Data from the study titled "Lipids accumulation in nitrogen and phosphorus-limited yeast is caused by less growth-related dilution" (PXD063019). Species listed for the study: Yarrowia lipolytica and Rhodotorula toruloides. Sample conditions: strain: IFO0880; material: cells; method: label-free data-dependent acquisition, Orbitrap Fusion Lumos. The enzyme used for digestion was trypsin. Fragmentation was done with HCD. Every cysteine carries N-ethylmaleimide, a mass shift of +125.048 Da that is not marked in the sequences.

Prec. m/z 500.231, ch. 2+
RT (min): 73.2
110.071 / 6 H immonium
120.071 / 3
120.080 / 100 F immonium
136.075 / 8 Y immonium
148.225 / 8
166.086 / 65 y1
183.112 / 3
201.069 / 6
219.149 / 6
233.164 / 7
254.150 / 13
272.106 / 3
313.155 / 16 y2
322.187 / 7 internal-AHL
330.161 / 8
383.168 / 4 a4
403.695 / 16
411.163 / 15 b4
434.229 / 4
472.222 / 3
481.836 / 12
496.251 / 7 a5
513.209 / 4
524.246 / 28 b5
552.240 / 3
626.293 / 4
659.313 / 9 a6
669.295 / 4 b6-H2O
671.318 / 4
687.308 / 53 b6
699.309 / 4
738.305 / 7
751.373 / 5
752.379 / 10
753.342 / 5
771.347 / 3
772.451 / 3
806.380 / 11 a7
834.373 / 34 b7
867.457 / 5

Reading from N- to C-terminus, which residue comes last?
It is phenylalanine (F).

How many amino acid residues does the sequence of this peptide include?
Residues: 8.

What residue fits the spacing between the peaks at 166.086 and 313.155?
The spacing comes out at 147.069. That corresponds to phenylalanine (F), residue mass 147.068.

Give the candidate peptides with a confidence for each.
SDAHLYFF, probability 95%

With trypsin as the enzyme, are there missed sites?
No missed cleavages.

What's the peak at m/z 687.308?
Peak at m/z 687.308, assigned b6: the first 6 residues (SDAHLY), charge 1+.

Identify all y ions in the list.
y1 and y2.